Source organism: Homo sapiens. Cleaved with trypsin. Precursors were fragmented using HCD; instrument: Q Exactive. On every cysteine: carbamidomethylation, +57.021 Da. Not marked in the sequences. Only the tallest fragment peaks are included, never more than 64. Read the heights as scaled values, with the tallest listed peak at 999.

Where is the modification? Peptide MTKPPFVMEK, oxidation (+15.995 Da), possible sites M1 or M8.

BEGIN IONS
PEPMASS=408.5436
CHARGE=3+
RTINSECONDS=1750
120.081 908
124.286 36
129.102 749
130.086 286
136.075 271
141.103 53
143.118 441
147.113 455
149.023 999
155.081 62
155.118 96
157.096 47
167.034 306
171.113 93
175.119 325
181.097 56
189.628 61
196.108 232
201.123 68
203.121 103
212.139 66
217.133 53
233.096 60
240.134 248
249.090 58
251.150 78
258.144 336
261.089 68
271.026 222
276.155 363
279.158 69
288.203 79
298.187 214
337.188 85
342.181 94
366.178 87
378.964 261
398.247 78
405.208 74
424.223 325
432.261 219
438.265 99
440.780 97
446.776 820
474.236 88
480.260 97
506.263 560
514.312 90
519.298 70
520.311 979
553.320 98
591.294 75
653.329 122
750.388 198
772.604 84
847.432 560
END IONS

M1, not M8, is consistent with y7^2 at 424.223, y4 at 506.263 and y7 at 847.432. The location is M1: M[Oxidation]TKPPFVMEK.

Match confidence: firm
Fragment assignments: 120.081: Imm-F, 129.102: y1-H2O, 130.086: y1-NH3, 147.113: y1, 249.090: b2, 258.144: y2-H2O, 276.155: y2, 342.181: int. PPF, 424.223: y7^2, 474.236: b4, 506.263: y4, 653.329: y5, 750.388: y6, 847.432: y7